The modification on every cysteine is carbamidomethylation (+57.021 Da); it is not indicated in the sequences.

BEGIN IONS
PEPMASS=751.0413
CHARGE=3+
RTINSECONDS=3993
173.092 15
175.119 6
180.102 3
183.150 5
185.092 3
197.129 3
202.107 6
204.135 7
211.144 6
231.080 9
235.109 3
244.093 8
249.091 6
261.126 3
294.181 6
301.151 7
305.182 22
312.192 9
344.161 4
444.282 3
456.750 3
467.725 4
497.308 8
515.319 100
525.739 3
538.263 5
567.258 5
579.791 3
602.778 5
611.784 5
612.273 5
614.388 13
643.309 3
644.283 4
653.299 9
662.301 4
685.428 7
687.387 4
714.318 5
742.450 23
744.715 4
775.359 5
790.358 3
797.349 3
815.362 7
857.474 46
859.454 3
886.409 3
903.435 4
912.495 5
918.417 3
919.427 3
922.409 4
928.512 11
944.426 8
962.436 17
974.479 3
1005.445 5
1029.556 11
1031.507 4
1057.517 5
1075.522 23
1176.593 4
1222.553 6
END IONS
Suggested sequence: TAQFEHTFLM(ox)TADGAVPLTGK (confidence 0.99)
Elemental formula: C100H155N25O32S | Calculated monoisotopic mass: 2250.0991 Da | Error: +1.3 ppm | Source protein: Methionine aminopeptidase (Esi_0044_0017, D8LNA6) | Taxon: Ectocarpus siliculosus | Residues whose order the peaks leave open: T1-A2, F4-H6, P17-L18, G20-K21
Fragment assignments:
* 204.135 = y(2)
* 305.182 = y(3)
* 515.319 = y(5)
* 614.388 = y(6)
* 685.428 = y(7)
* 742.450 = y(8)
* 857.474 = y(9)
* 928.512 = y(10)
* 1029.556 = y(11)
* 1176.593 = y(12)
* 173.092 = b(2)
* 301.151 = b(3)
* 714.318 = b(6)
* 815.362 = b(7)
* 962.436 = b(8)
* 1075.522 = b(9)
* 538.263 = b(9)++
* 1222.553 = b(10)
* 611.784 = b(10)++
* 662.301 = b(11)++
* 497.308 = y(5)-H2O
* 579.791 = y(12)-H2O++
* 1031.507 = y(19)-NH3++
* 944.426 = b(8)-H2O
* 1057.517 = b(9)-H2O
* 602.778 = b(10)-H2O++
* 653.299 = b(11)-H2O++
* 183.150 = int(PL-CO)
* 197.129 = int(VP)
* 211.144 = int(PL)
* 231.080 = int(M(ox)T-H2O)
* 244.093 = int(ADG)
* 249.091 = int(M(ox)T)
* 261.126 = int(LM(ox))
* 294.181 = int(PLT-H2O)
* 312.192 = int(PLT)

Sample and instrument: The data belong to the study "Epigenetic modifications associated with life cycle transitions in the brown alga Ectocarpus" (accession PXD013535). In terms of species, the sample is from Ectocarpus siliculosus. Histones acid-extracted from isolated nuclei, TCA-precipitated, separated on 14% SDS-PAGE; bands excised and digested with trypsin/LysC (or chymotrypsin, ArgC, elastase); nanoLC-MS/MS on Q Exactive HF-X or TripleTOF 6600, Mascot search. Proteins were subjected to digestion with trypsin. MS2 spectra: HCD, acquired on Q Exactive HF-X.